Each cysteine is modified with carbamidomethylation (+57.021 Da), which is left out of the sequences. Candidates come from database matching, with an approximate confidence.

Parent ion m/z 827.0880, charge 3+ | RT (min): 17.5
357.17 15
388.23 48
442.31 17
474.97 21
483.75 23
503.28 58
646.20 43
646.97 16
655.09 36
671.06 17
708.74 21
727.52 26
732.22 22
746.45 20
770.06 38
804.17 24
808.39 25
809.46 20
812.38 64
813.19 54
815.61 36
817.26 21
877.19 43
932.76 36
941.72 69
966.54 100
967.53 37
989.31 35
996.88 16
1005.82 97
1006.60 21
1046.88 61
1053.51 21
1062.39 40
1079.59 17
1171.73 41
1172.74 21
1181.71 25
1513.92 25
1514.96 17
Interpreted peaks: 357.17 [b4] | 388.23 [y3] | 442.31 [a5] | 483.75 [y8²⁺] | 503.28 [y4] | 655.09 [y11²⁺] | 671.06 [y17³⁺] | 708.74 [y18³⁺] | 727.52 [b7] | 746.45 [y19³⁺] | 770.06 [y20³⁺] | 812.38 [y7-NH3 or y14²⁺] | 817.26 [b15-H2O²⁺] | 877.19 [y15²⁺] | 941.72 [y16²⁺] | 966.54 [y8] | 967.53 [y8 iso1] | 989.31 [b18²⁺] | 1005.82 [y17²⁺] | 1046.88 [b19²⁺] | 1062.39 [y18²⁺] | 1079.59 [y9] | 1171.73 [b11] | 1172.74 [b11 iso1] | 1513.92 [b14] | 1514.96 [b14 iso1]
Peptide matches:
1) ATALLKEKNSDQTIHPNDDVNR, probability 0.99
Modifications: none
Formula: C103H171N33O38
Cleavages seen: 11 of 21
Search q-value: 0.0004
Source protein: Fumarate hydratase class II (fumC, P07343)
Protein positions: 113-134
Species: Bacillus subtilis

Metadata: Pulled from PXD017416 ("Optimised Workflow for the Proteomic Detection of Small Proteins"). Biological source: Bacillus subtilis subsp. subtilis str. 168. Experimental condition: strain: 168 trp+; material: cells (intracellular proteins); extract: Arg-C digest; method: LTQ Orbitrap Elite, CID. The technique used to fragment the peptides was CID. The fragment scans are low resolution (about ±0.5 m/z).